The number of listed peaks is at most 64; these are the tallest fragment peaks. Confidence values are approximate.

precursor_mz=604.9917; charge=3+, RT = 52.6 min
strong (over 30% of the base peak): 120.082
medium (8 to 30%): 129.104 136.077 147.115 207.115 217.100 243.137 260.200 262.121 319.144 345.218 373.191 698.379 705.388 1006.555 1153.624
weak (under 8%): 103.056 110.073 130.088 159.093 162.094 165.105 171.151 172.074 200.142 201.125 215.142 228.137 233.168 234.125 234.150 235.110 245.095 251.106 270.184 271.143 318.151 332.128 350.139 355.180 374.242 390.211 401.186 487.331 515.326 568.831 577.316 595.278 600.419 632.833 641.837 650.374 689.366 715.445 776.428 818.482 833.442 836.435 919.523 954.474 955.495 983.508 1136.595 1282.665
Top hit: FNGVIEFSTLSKDDLK
Estimated probability: 99%
Other candidates: none
Molecular formula: C82H129N19O27
Monoisotopic mass: 1811.9305 Da
Share of listed intensity explained: 66%
Cleavages seen: 11 of 15
Neutral mass: 1811.953 Da
Order not shown by the fragments: T9-L10, S11-D14
Explained peaks: {"120.082": "immonium F", "129.104": "y1-H2O", "130.088": "y1-NH3", "147.115": "y1", "172.074": "internal NG", "201.125": "internal LS", "207.115": "internal FS-CO", "215.142": "internal TL", "217.100": "internal FS-H2O", "234.125": "a2", "235.110": "internal FS", "243.137": "internal IE", "245.095": "b2-NH3", "260.200": "y2", "262.121": "b2", "270.184": "internal GVI", "271.143": "internal NGV", "319.144": "b3", "401.186": "b4-NH3", "577.316": "y10++", "632.833": "y11-H2O++", "641.837": "y11++", "698.379": "y12++", "705.388": "y6", "776.428": "y14++", "833.442": "y15++", "919.523": "y8", "1006.555": "y9", "1136.595": "y10-NH3", "1153.624": "y10", "1282.665": "y11"}

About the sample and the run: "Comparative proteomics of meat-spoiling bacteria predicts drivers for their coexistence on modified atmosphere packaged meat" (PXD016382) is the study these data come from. Experimental condition: material: bacterial cells; medium: meat simulation medium; time: exponential growth phase. The protein sample was treated with trypsin for digestion. Instrument and fragmentation method: Q Exactive HF-X, HCD.